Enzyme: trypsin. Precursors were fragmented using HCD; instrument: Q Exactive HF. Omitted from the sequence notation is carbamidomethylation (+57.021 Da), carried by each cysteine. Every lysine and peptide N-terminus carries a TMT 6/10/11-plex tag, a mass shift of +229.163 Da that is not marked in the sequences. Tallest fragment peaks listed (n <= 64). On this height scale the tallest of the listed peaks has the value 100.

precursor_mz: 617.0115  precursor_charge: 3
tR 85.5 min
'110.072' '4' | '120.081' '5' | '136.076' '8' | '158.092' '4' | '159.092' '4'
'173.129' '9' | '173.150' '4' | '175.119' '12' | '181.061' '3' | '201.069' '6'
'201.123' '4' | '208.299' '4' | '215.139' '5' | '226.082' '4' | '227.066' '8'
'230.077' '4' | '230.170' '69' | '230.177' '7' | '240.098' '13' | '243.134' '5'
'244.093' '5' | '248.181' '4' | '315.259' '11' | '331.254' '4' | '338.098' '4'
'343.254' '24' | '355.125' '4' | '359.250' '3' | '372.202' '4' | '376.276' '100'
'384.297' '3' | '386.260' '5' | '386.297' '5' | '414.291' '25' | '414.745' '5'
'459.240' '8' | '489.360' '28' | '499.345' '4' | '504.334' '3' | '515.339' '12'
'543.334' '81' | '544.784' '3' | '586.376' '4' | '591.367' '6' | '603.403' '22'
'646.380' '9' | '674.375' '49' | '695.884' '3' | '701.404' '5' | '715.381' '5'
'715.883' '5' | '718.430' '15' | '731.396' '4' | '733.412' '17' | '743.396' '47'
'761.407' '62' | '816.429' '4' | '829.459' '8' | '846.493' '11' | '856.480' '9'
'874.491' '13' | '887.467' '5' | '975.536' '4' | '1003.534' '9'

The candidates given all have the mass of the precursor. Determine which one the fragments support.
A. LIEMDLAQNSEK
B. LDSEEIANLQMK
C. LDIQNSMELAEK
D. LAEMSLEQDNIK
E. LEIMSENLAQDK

Option D, LAEMSLEQDNIK.

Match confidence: 0.99
Assigned peaks: 173.129 internal SL-CO | 201.123 internal SL | 215.139 internal LE-CO | 230.077 internal DN | 230.170 intact tag | 243.134 internal LE | 244.093 internal QD | 315.259 a1 | 343.254 b1 | 359.250 y1-NH3 | 376.276 y1 | 386.297 a2 | 414.291 b2 | 414.745 y5-H2O²⁺ | 489.360 y2 | 515.339 a3 | 543.334 b3 | 586.376 y3-NH3 | 603.403 y3 | 646.380 a4 | 674.375 b4 | 701.404 y4-NH3 | 718.430 y4 | 733.412 a5 | 743.396 b5-H2O | 761.407 b5 | 829.459 y5-NH3 | 846.493 y5 | 856.480 b6-H2O | 874.491 b6 | 975.536 y6 | 1003.534 b7